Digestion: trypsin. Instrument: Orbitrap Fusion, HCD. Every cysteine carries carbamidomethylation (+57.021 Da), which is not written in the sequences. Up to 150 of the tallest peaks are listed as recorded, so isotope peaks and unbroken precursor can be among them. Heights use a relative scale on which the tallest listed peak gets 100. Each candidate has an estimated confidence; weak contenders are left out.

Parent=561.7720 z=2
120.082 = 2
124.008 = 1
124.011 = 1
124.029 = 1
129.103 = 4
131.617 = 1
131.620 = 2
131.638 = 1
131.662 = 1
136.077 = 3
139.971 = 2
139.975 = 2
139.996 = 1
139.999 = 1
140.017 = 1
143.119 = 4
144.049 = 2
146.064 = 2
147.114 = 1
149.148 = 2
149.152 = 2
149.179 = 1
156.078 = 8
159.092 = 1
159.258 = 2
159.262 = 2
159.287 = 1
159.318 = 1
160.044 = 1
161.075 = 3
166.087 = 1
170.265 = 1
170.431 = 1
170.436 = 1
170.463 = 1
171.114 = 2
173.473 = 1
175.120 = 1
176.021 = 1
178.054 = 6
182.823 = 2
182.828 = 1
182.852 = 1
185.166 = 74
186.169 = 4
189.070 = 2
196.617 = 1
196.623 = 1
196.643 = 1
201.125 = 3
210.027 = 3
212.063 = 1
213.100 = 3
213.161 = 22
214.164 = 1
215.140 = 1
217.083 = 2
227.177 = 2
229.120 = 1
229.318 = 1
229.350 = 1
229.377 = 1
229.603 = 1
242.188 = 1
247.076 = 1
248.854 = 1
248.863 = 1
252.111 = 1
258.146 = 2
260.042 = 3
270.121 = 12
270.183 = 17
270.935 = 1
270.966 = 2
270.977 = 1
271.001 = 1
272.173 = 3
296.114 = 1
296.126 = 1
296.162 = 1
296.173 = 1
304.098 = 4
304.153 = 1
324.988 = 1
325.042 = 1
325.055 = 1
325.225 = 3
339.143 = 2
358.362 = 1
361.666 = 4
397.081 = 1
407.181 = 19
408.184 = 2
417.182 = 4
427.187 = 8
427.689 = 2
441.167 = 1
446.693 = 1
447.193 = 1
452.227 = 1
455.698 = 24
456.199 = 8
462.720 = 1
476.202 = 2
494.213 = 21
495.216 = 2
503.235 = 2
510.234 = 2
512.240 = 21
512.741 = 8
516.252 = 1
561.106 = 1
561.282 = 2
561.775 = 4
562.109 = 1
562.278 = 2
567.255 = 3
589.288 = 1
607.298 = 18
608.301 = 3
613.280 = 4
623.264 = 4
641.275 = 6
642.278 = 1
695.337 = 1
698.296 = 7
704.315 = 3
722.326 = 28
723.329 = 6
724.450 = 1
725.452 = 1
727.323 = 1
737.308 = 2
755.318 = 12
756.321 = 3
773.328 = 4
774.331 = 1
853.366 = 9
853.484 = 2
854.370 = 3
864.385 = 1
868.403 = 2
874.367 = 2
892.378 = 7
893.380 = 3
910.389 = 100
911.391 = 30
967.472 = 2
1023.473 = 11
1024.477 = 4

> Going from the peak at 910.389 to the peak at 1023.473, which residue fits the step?
Observed 113.084, residue mass 113.084, matched to leucine or isoleucine (L/I).

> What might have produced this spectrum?
VLGMDLSHGGH [very strong]

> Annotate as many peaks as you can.
143.12	int. LG-CO
156.08	y1
161.08	int. GM-CO
171.11	int. LG
185.17	a2
186.17	a2 M+1
189.07	int. GM
201.13	int. LS
213.10	y2
213.16	b2
214.16	b2 M+1
229.12	int. DL
242.19	a3
247.08	int. MD
252.11	y3-H2O
270.12	y3
270.18	b3
304.10	int. GMD
304.15	y6^2
339.14	int. SHGG
361.67	y7^2
407.18	y4
408.18	y4 M+1
417.18	int. LGMD
427.19	y8^2
427.69	y8^2 M+1
446.69	y9-H2O^2
447.19	int. MDLS
455.70	y9^2
456.20	y9^2 M+1
476.20	y5-H2O
494.21	y5
495.22	y5 M+1
503.24	y10-H2O^2
512.24	y10^2
512.74	y10^2 M+1
516.25	b5
561.78	prec^2
562.28	prec^2 M+1
589.29	y6-H2O
607.30	y6
608.30	y6 M+1
704.32	y7-H2O
722.33	y7
723.33	y7 M+1
853.37	y8
854.37	y8 M+1
892.38	y9-H2O
893.38	y9-H2O M+1
910.39	y9
911.39	y9 M+1
967.47	b10
1023.47	y10
1024.48	y10 M+1

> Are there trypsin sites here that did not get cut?
None were missed.